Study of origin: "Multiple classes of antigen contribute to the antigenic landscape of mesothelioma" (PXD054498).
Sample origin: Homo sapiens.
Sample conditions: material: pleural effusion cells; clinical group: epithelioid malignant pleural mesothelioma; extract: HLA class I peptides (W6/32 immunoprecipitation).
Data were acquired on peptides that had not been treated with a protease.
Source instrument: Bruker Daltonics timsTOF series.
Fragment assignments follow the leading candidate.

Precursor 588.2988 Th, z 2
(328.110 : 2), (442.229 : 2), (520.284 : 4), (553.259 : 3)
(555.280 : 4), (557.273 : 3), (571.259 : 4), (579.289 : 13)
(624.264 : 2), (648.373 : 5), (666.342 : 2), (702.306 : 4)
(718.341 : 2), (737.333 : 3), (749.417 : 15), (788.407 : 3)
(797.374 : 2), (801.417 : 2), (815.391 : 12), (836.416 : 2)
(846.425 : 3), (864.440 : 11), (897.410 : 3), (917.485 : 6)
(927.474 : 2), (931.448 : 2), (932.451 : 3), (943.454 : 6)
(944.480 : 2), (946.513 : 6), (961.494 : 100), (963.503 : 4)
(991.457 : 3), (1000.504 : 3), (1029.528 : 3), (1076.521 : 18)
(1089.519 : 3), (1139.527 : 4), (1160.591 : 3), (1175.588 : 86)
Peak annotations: y4 520.284, y5 +K 648.373, y6 +T 749.417, y7 +D 864.440, y8 +P 961.494, y9 +D 1076.521, y7-H2O 846.425, y8-NH3 944.480, parent-H2O 2+ 579.289, parent 1175.588, internal-DPD 328.110, internal-PDTK 442.229, internal-PDTKEM 702.306
Interpretation: VDPDTKEMLK, 99%
PTMs: none | Molecular formula: C50H86N12O18S | Error: -6.2 ppm | Backbone bonds with an ion: 6 of 9 | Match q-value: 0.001 | From protein: Small ribosomal subunit protein eS17 (RPS17, P08708) | Residues: 98-107 | Species: Homo sapiens | Precursor neutral mass: 1174.583 Da | Residues whose order the peaks leave open: E7-K10